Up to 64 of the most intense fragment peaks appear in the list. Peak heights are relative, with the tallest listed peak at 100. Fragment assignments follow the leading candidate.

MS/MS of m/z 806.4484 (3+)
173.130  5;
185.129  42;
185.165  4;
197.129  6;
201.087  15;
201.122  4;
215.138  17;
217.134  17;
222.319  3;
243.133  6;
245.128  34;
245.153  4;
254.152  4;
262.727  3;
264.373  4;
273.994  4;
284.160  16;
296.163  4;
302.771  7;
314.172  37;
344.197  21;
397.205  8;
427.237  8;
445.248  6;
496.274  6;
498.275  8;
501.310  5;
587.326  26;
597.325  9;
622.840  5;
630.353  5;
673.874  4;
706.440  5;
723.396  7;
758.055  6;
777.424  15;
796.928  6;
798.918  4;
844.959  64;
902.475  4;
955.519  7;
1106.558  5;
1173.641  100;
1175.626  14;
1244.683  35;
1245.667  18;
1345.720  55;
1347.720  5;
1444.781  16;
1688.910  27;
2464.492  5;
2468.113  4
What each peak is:
- y5, 501.310
- y6 +E, 630.353
- y7 +F, 777.424
- y11, 1245.667
- y13(2+) +VT, 723.396
- y14(2+) +F, 796.928
- b2 +IA, 185.129
- b3 +E, 314.172
- b3-18, 296.163
- b6-18, 597.325
Best match: IAELTSLPFVTAPNK[+58.0055]FEALAAR, very weak

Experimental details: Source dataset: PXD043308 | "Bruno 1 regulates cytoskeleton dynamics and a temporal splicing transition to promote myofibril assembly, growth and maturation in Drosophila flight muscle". The sample analysed here came from Drosophila melanogaster. Digestion was done with trypsin. MS/MS on Q Exactive HF, fragmentation by HCD.